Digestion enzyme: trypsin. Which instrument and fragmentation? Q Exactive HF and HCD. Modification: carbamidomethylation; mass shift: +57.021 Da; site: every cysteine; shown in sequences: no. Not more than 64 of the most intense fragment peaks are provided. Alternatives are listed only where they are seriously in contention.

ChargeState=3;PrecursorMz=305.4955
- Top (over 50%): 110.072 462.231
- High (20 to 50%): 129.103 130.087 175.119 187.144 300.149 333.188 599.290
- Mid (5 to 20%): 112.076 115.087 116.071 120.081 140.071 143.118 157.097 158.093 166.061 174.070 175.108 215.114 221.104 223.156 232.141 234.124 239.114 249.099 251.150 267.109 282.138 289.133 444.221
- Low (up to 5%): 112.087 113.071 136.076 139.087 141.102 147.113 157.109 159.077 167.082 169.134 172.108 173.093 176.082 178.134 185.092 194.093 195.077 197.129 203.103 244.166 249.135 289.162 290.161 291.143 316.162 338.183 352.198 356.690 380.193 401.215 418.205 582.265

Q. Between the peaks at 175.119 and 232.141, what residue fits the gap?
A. Delta = 57.022; match: glycine (G) (residue mass 57.021).

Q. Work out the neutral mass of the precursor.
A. 913.465 Da = 3 × (m/z − 1.00728).

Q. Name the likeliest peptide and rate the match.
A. TTLHETGR
How sure: confident, 99%
Competing matches: none

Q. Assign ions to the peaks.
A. {"110.072": "Imm-H", "112.087": "Imm-R-NH3", "157.109": "y1-H2O", "158.093": "y1-NH3", "159.077": "int TG", "175.108": "a2", "175.119": "y1", "185.092": "b2-H2O", "203.103": "b2", "215.114": "y2-NH3", "223.156": "int LH-CO", "232.141": "y2", "239.114": "int HE-CO", "249.099": "int HE-H2O", "251.150": "int LH", "267.109": "int HE", "291.143": "y5-H2O²⁺", "300.149": "y5²⁺", "316.162": "y3-NH3", "333.188": "y3", "352.198": "int TLH", "356.690": "y6²⁺", "380.193": "int LHE", "444.221": "y4-H2O", "462.231": "y4", "582.265": "y5-NH3", "599.290": "y5"}